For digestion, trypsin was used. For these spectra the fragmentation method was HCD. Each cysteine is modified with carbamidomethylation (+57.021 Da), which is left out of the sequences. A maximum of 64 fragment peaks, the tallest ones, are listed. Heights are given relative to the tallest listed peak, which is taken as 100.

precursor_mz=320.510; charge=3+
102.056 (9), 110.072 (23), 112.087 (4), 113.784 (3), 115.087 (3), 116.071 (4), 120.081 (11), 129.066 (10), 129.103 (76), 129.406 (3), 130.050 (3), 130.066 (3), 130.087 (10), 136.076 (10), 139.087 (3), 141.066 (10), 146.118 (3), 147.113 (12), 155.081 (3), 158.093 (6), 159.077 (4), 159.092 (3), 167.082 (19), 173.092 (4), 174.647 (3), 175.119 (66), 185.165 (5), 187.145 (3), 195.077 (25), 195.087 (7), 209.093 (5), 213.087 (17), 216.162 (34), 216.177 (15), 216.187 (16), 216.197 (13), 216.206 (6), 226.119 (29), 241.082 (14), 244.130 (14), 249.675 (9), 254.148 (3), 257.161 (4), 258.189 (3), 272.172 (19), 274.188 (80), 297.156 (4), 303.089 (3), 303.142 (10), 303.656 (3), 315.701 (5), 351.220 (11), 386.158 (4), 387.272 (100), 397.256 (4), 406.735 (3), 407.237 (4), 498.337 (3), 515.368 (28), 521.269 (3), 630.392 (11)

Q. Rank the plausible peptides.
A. EEADKLVR
Posterior probability: 99%
Lower-ranked matches: n/a

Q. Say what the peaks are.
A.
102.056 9 a1
110.072 23 unknown
112.087 4 immonium R-NH3
113.784 3 unknown
115.087 3 unknown
116.071 4 unknown
120.081 11 unknown
129.066 10 unknown
129.103 76 unknown
129.406 3 unknown
130.050 3 unknown
130.066 3 unknown
130.087 10 unknown
136.076 10 unknown
139.087 3 unknown
141.066 10 unknown
146.118 3 unknown
147.113 12 unknown
155.081 3 unknown
158.093 6 y1-NH3
159.077 4 unknown
159.092 3 unknown
167.082 19 unknown
173.092 4 unknown
174.647 3 unknown
175.119 66 y1
185.165 5 unknown
187.145 3 unknown
195.077 25 unknown
195.087 7 unknown
209.093 5 unknown
213.087 17 unknown
216.162 34 unknown
216.177 15 unknown
216.187 16 unknown
216.197 13 unknown
216.206 6 unknown
226.119 29 unknown
241.082 14 b2-H2O
244.130 14 DK internal
249.675 9 y4-NH3 2+
254.148 3 unknown
257.161 4 y2-NH3
258.189 3 y4 2+
272.172 19 unknown
274.188 80 y2
297.156 4 unknown
303.089 3 unknown
303.142 10 unknown
303.656 3 unknown
315.701 5 y5 2+
351.220 11 y6 2+
386.158 4 unknown
387.272 100 y3
397.256 4 unknown
406.735 3 y7-H2O 2+
407.237 4 unknown
498.337 3 y4-NH3
515.368 28 y4
521.269 3 unknown
630.392 11 y5

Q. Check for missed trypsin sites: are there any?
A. It contains 1, located after K5.

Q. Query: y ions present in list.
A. y1, y2, y3, y4, y5 and y6.